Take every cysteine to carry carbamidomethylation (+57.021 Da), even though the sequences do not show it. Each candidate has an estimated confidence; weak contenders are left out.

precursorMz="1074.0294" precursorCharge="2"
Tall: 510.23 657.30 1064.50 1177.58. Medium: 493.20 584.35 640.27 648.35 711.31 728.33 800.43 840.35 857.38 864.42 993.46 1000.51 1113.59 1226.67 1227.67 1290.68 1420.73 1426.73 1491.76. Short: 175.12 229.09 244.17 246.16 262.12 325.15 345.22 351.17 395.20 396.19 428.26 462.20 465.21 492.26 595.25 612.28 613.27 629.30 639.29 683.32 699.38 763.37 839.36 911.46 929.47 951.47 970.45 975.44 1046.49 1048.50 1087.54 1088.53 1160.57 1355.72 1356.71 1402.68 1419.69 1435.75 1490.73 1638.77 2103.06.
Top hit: (pyro)-QGLNNFAEILAETDGVM(ox)VAR
Conf.: near certain, 99%
Alternatives: none close
Modified residues: cyclisation to pyroglutamate on the N-terminus and oxidation on M17; Precursor mass error: +3.6 ppm; Share of listed intensity explained: 88%; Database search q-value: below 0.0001; Protein's organism: Sordaria macrospora; Precursor neutral mass: 2146.044 Da; Order taken from the database: Q1-N4, G15-V16
Peaks accounted for:
175.12	y1
229.09	internal-NN
246.16	y2
262.12	internal-NF
345.22	y3
396.19	b4
428.26	y4-CH4SO
462.20	internal-NFAE
492.26	y4
493.20	b5-NH3
510.23	b5
584.35	y6-CH4SO
629.30	a6
639.29	b6-H2O
640.27	b6-NH3
648.35	y6
657.30	b6
699.38	y7-CH4SO
711.31	b7-NH3
728.33	b7
763.37	y7
800.43	y8-CH4SO
839.36	b8-H2O
840.35	b8-NH3
857.38	b8
864.42	y8
929.47	y9-CH4SO
970.45	b9
975.44	y9-H2O
993.46	y9
1000.51	y10-CH4SO
1046.49	y10-H2O
1064.50	y10
1113.59	y11-CH4SO
1160.57	y11-NH3
1177.58	y11
1226.67	y12-CH4SO
1290.68	y12
1355.72	y13-CH4SO
1356.71	y13-CH4SO 13C
1402.68	y13-NH3
1419.69	y13
1490.73	y14
1638.77	b16-NH3

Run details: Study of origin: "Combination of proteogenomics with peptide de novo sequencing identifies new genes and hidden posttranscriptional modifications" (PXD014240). The sample originates from Sordaria macrospora. Sample conditions: strain: R19027 (wild type); genotype: wild type; genome: PRJNA391581; material: mycelium; time: 7 days; medium: BMM liquid medium; method: trypsin digestion, pH 8. Peptides were produced with trypsin as the protease.